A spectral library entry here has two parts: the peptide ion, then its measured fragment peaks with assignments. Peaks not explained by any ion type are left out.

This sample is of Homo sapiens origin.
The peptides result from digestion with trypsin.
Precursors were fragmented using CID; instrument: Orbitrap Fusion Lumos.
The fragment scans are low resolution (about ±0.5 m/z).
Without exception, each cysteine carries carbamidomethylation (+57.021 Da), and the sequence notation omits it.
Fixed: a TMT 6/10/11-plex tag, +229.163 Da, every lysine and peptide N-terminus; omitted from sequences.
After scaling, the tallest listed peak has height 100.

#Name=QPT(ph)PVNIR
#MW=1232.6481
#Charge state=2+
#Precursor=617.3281
288.34,3 [y2]
330.28,18 [a1]
358.27,52 [b1]
359.11,3 [b1 iso1]
402.34,6 [y3]
538.35,95 [b3-H3PO4]
539.31,3 [b3-H3PO4 iso1]
598.36,100 [y5]
599.33,16 [y5 iso1]
636.29,3 [b3]
734.36,4 [b5-H3PO4]
778.44,71 [y7-H3PO4]
832.32,5 [b5]
848.39,3 [b6-H3PO4]
876.26,18 [y7]
877.22,2 [y7 iso1]
961.50,3 [b7-H3PO4]
Est. probability: 95%

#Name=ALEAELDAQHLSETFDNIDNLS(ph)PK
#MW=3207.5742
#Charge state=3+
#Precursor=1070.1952
376.31,24 [y1]
473.30,100 [y2]
474.42,28 [y2 iso1]
543.19,29 [b3]
622.23,27 [y3-H2O]
654.35,43 [b10 2+]
769.35,33 [y5-H3PO4]
819.09,32 [b13 2+]
867.40,30 [y5]
884.50,27 [y6-H3PO4]
971.32,60 [b7 or y15-H3PO4 2+]
982.61,44 [y6]
1057.48,36 [b17 2+]
1114.14,63 [b18 2+]
1170.46,23 [b9]
1209.47,26 [y8]
1368.51,27 [b22 2+ or b23-H3PO4 2+]
Est. probability: 99%

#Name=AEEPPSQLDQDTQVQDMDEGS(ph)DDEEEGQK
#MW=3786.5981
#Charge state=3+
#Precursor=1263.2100
376.27,27 [y1]
559.23,100 [b3]
560.18,31 [b3 iso1]
561.28,53 [y3]
690.39,34 [y4]
819.39,37 [y5]
840.39,30 [b6]
884.61,88 [b14 2+]
889.55,27 [y13 2+]
897.97,22 [y14-H3PO4 2+]
948.41,21 [y6]
962.19,65 [y15-H3PO4 2+]
968.32,33 [b7]
1060.67,93 [y16 2+]
1081.50,64 [b8]
1082.53,47 [b8 iso1]
1124.72,26 [y17 2+]
1126.07,34 [y18-H3PO4 2+]
1174.93,57 [y18 2+]
1183.65,26 [y19-H3PO4 2+]
1196.49,35 [b9]
1304.52,66 [y10-H3PO4]
1324.60,55 [b10]
1325.67,39 [b10 iso1]
1354.49,65 [y21 2+]
1402.59,47 [y10]
1403.60,27 [y10 iso1]
1439.68,44 [b11]
1440.65,21 [b11 iso1]
1501.03,21 [b25-H3PO4 2+]
1540.79,34 [b12 or b25-H2O 2+]
1548.66,27 [y12-H3PO4]
1566.72,96 [y25 2+]
1646.67,44 [y12]
1647.63,27 [y12 iso1]
1668.81,81 [b13]
1669.84,77 [b13 iso1]
1679.95,30 [y27 2+]
1767.82,94 [b14]
1768.83,94 [b14 iso1]
1895.76,28 [b15]
Est. probability: 99%

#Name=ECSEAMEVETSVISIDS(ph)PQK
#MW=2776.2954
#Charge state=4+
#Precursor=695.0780
301.36,7 [y3 2+]
335.82,11 [y4-H3PO4 2+]
376.29,11 [y1]
384.81,5 [y4 2+]
393.32,11 [y5-H3PO4 2+]
442.33,6 [y5 2+]
449.91,4 [y6-H3PO4 2+]
469.35,13 [b6 2+]
493.56,15 [y7-H3PO4 2+]
499.03,20 [y6 2+]
504.39,4 [y2]
533.76,57 [b7 2+]
542.48,52 [y7 2+]
549.93,17 [y8-H3PO4 2+]
583.35,50 [y3-H2O or b8 2+]
599.01,100 [y8 2+]
601.30,9 [y3]
643.10,13 [y10-H3PO4 2+]
648.33,64 [y9 2+]
733.07,40 [b11-H2O 2+]
735.11,8 [b4]
742.48,43 [y11 2+]
758.03,11 [y12-H3PO4 2+]
768.37,4 [y4]
782.51,91 [b12-H2O 2+]
791.54,11 [b12 2+]
806.89,85 [y12 2+]
848.09,40 [b13 2+]
856.67,22 [y13 2+]
891.60,16 [b14 2+]
921.07,10 [y14 2+]
937.41,14 [b6]
939.07,16 [b15-H2O 2+]
1066.36,20 [b7]
1067.44,7 [b7 iso1]
1083.40,6 [y7]
1165.45,3 [b8]
Est. probability: 99%

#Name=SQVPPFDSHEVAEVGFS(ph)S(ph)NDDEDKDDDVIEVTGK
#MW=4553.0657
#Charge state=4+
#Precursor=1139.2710
534.20,21 [y3]
544.32,41 [b3]
633.47,13 [y4]
677.45,69 [b10 2+]
726.94,44 [b11 2+]
762.52,81 [y5]
827.01,100 [b13 2+]
839.03,24 [y11 2+]
875.51,18 [y6]
876.51,94 [b14 2+]
974.71,20 [y7]
1000.45,38 [b7]
1018.66,23 [y14 2+]
1202.57,18 [b19 2+]
1232.38,33 [b29-H3PO4 3+]
1260.10,13 [b20 2+]
1265.11,19 [b29 3+]
1317.66,14 [b21 2+]
1324.80,12 [y19-H3PO4 2+]
1353.31,52 [y20-H3PO4 2+ or b10]
1402.36,47 [y20 2+]
1503.01,35 [y23-H3PO4 2+]
1551.99,24 [y23 2+ or y24-H3PO4 2+]
Est. probability: 99%